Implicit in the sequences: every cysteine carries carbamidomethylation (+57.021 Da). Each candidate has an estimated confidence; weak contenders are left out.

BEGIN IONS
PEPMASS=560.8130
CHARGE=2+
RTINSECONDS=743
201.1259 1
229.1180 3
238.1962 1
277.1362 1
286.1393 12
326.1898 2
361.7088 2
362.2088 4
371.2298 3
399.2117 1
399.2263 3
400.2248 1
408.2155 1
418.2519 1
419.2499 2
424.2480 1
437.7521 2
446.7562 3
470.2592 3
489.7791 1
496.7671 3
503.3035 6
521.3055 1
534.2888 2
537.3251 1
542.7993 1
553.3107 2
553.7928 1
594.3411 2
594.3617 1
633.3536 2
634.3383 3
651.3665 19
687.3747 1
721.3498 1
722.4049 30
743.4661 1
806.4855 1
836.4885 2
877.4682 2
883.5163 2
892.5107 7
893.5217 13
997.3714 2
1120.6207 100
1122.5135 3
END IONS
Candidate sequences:
#1 DLGIAGGHRPK (confidence 99%)
PTMs: none; Calculated mass: 1119.6149 Da; Bonds covered: 9 of 10; Neutral mass: 1119.611 Da; Residues whose order the peaks leave open: P10-K11
Interpreted peaks:
537.3251,y4+
594.3411,y5+
651.3665,y6+
326.1898,y6++
722.4049,y7+
361.7088,y7++
418.2519,y8++
892.5107,y9+
446.7562,y9++
503.3035,y10++
229.1180,b2+
286.1393,b3+
399.2263,b4+
470.2592,b5+
721.3498,b8+
877.4682,b9+
634.3383,y6-NH3+
201.1259,a2+
371.2298,a4+
1120.6207,precursor+

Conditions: Organism(s): Caulobacter vibrioides NA1000. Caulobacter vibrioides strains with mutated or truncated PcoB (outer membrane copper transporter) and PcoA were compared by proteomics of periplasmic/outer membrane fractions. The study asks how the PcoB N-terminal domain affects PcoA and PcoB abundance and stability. Experimental condition: strain: NA1000; medium: PYE. Protease: trypsin. The experiment used timsTOF Pro as its mass spectrometer.